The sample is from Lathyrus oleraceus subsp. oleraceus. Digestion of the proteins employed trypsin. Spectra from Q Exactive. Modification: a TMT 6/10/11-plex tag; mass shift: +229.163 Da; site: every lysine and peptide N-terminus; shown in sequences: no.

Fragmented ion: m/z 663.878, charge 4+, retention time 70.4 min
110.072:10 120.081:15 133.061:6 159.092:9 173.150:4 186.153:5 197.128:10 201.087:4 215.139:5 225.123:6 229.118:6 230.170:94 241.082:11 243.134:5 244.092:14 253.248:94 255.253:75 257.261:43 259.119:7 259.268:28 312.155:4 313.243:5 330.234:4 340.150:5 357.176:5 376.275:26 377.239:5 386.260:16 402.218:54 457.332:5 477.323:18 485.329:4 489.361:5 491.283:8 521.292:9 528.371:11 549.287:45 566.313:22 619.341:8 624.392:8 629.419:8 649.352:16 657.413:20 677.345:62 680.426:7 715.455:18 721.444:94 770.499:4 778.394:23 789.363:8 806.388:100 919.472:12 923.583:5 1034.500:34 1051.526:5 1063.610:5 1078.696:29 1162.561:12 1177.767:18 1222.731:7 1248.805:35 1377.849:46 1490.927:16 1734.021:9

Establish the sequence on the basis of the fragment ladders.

The precursor appears at m/z 663.878 with charge 4+; its neutral mass is 2651.483 Da.

y series, read from the C-terminus, beginning at water plus a proton (19.018):
y1 376.275: +357.257 = K(+229.16)
y2 477.323: +101.048 = T
y3 624.392: +147.069 = F
y4 721.444: +97.052 = P
y5 1078.696: +357.252 = K(+229.16)
y6 1177.767: +99.071 = V
y7 1248.805: +71.038 = A
y8 1377.849: +129.044 = E
y9 1490.927: +113.078 = L/I
y11 1734.021: +243.094 = a gap that fits D + Q, or E + N, or G + W (order open)
Last y -> MH+ (whole peptide): 918.47 = a gap of unknown composition

b series, reading in from the N-terminus, initial value a proton (1.007):
b2 402.218: +401.211 = a gap that fits D + G, after taking off the terminal +229.16 (order open)
b3 549.287: +147.069 = F
b4 677.345: +128.058 = Q
b5 806.388: +129.043 = E
b6 919.472: +113.084 = L/I
b7 1034.500: +115.028 = D
b8 1162.561: +128.061 = Q

The steps fix [401.211 Da]FQELDQLEAVKPFTK, where a mass stands for residues that they leave open. L = Leu or Ile.

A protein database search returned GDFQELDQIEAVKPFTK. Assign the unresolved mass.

- (tmt)-GD: calculated 401.211, observed 401.211
Peptide mass: 2651.478 Da (calculated).

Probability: 0.99
Explained peaks: 120.081 F immonium | 201.087 int(EA) | 215.139 int(EL-CO) | 225.123 int(EL-H2O) | 229.118 int(LD) | 230.170 whole tag | 243.134 int(EL) | 244.092 int(DQ) | 357.176 int(LDQ) | 376.275 y(1) | 402.218 b(2) | 457.332 int(VK) | 477.323 y(2) | 521.292 a(3) | 528.371 int(AVK) | 549.287 b(3) | 624.392 y(3) | 649.352 a(4) | 657.413 int(EAVK) | 677.345 b(4) | 680.426 y(8)-H2O^2+ | 721.444 y(4) | 778.394 a(5) | 789.363 b(5)-NH3 | 806.388 b(5) | 919.472 b(6) | 1034.500 b(7) | 1078.696 y(5) | 1162.561 b(8) | 1177.767 y(6) | 1248.805 y(7) | 1377.849 y(8) | 1490.927 y(9) | 1734.021 y(11)